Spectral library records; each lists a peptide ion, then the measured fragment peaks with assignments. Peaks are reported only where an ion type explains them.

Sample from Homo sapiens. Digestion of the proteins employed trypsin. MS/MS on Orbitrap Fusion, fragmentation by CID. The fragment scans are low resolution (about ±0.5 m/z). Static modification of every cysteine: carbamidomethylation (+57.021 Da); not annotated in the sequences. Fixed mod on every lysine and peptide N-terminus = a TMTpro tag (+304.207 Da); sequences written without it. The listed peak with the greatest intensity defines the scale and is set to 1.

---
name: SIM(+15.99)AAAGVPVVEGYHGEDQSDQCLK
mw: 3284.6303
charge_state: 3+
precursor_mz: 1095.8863
productMz: [451.32,724.51,794.46,811.08,835.52,852.59,865.52,902.13,921.17,922.57,923.76,967.70,985.54,1021.60,1022.66,1035.14,1052.73,1054.58,1133.21,1165.64,1182.69,1183.69,1217.75,1246.60,1281.86,1297.69,1298.69,1317.92,1418.43,1445.81,1483.81,1620.83,1665.86]
h: [0.208,0.123,0.207,0.304,0.160,0.412,0.123,0.205,0.577,0.229,0.093,0.130,0.116,1.000,0.248,0.208,0.727,0.173,0.976,0.146,0.465,0.144,0.735,0.108,0.136,0.235,0.104,0.195,0.224,0.180,0.541,0.154,0.097]
annotation: ["y1","y3","b5","y11²⁺","y4-NH3","y4","b6","b15²⁺","y13²⁺","b7","b7 iso1","y5","y14²⁺","b8","b8 iso1","y15²⁺","b18²⁺","y6","y17²⁺","y7-NH3","y7","y7 iso1","b10 or b21²⁺","y20²⁺","b22²⁺","y8","y8 iso1","y22²⁺","b24²⁺","b12","y10","y11","b14"]
Posterior probability: 99%